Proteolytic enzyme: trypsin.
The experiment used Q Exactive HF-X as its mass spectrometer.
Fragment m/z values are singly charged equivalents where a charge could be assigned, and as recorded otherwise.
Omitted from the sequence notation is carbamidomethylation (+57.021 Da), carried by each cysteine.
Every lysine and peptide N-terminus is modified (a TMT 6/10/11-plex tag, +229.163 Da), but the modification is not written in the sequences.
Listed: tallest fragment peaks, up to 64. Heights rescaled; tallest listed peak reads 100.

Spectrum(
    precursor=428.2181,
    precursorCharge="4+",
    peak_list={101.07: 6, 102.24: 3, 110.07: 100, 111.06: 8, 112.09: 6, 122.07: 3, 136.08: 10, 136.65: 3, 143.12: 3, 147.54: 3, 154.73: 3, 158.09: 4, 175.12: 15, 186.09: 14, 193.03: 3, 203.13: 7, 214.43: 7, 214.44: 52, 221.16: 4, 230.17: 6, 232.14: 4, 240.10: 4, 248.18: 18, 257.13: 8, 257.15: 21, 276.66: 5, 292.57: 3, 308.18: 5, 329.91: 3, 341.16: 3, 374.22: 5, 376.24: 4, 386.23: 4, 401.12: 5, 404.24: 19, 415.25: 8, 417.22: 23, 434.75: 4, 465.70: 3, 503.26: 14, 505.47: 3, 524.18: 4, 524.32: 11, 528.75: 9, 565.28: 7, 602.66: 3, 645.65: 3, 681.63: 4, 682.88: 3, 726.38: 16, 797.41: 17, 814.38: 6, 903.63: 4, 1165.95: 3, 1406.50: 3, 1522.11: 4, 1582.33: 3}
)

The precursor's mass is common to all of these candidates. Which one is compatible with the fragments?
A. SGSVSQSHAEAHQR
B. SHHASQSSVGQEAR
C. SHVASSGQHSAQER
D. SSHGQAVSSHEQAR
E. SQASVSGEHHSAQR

Option D: SSHGQAVSSHEQAR.

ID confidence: very strong, 99%
Marked peaks:
110.07 → imm(H)
404.24 → b2
797.41 → b6
726.38 → b5
175.12 → y1
503.26 → y4
257.13 → int(GQA)
814.38 → y7
112.09 → imm(R-NH3)
230.17 → whole tag
101.07 → imm(Q)
374.22 → y3
158.09 → y1-NH3
386.23 → b2-H2O
376.24 → a2